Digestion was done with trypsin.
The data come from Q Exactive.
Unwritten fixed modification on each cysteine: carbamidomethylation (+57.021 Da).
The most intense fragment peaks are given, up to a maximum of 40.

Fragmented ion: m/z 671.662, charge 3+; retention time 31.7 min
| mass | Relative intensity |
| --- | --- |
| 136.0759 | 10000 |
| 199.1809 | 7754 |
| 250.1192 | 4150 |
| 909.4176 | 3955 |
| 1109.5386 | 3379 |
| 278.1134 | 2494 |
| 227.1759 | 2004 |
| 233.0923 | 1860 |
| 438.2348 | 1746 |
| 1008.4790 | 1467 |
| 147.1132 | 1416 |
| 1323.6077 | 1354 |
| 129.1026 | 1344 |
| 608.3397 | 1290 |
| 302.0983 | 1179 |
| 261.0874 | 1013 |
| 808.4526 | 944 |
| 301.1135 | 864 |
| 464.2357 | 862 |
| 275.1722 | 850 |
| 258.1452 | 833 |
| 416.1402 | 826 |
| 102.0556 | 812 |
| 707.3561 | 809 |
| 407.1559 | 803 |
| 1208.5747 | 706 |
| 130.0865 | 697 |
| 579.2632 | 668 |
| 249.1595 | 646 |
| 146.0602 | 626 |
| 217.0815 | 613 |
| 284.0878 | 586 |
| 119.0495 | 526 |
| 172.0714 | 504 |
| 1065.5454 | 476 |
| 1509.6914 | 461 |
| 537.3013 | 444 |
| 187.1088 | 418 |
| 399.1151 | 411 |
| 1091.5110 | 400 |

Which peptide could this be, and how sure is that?
IIYNGEDVTVSDKDSTEK 99%

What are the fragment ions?
| m/z | ion |
|---|---|
| 102.0556 | imm(E) |
| 129.1026 | y(1)-H2O |
| 130.0865 | y(1)-NH3 |
| 136.0759 | imm(Y) |
| 147.1132 | y(1) |
| 172.0714 | int NG |
| 187.1088 | int VS |
| 199.1809 | a(2) |
| 227.1759 | b(2) |
| 250.1192 | int YN-CO |
| 258.1452 | y(2)-H2O |
| 278.1134 | int YN |
| 284.0878 | int GED-H2O |
| 301.1135 | int NGE |
| 302.0983 | int GED |
| 416.1402 | int NGED |
| 464.2357 | y(4) |
| 579.2632 | y(5) |
| 707.3561 | y(6) |
| 909.4176 | y(8) |
| 1008.4790 | y(9) |
| 1109.5386 | y(10) |
| 1509.6914 | y(14) |

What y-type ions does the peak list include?
y1, y4, y5, y6, y8, y9, y10 and y14.

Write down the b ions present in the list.
b2.

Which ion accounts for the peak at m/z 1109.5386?
The signal at m/z 1109.5386 corresponds to y(10), namely the last 10 residues (TVSDKDSTEK), charge 1+.

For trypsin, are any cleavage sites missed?
Cleavage was missed after K13, for a total of 1.